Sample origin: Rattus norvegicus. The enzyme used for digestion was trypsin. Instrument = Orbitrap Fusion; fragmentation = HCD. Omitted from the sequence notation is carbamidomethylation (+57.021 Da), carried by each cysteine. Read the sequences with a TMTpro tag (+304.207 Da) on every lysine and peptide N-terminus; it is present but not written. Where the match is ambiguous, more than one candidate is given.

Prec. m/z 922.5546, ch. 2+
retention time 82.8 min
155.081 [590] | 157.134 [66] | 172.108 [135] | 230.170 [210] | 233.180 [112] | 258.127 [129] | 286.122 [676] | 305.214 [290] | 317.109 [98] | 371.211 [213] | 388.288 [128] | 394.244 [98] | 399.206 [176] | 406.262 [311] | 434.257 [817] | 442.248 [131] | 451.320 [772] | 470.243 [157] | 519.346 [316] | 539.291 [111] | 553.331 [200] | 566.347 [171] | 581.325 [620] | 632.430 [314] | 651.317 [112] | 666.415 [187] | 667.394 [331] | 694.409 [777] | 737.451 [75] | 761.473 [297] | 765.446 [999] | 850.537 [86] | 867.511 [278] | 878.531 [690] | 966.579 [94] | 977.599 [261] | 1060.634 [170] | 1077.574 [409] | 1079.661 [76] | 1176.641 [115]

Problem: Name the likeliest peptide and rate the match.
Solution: EFLALVTVTDK
How sure: 99%

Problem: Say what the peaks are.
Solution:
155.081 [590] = ? | 157.134 [66] = ? | 172.108 [135] = ? | 230.170 [210] = ? | 233.180 [112] = ? | 258.127 [129] = ? | 286.122 [676] = ? | 305.214 [290] = intact tag | 317.109 [98] = ? | 371.211 [213] = ? | 388.288 [128] = ? | 394.244 [98] = ? | 399.206 [176] = ? | 406.262 [311] = a1+ | 434.257 [817] = b1+ | 442.248 [131] = ? | 451.320 [772] = y1+ | 470.243 [157] = ? | 519.346 [316] = ? | 539.291 [111] = ? | 553.331 [200] = a2+ | 566.347 [171] = y2+ | 581.325 [620] = b2+ | 632.430 [314] = ? | 651.317 [112] = ? | 666.415 [187] = a3+ | 667.394 [331] = y3+ | 694.409 [777] = b3+ | 737.451 [75] = a4+ | 761.473 [297] = ? | 765.446 [999] = b4+ | 850.537 [86] = a5+ | 867.511 [278] = y5+ | 878.531 [690] = b5+ | 966.579 [94] = y6+ | 977.599 [261] = b6+ | 1060.634 [170] = b7-H2O+ | 1077.574 [409] = ? | 1079.661 [76] = y7+ | 1176.641 [115] = ?

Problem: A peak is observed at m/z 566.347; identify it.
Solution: The signal at m/z 566.347 corresponds to y2+, namely the last 2 residues (DK), charge 1+.

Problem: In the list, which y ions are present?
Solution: y1, y2, y3, y5, y6 and y7.

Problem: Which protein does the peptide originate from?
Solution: PNMA family member 8B (Pnma8b, D3ZQN3), residues 247 to 257.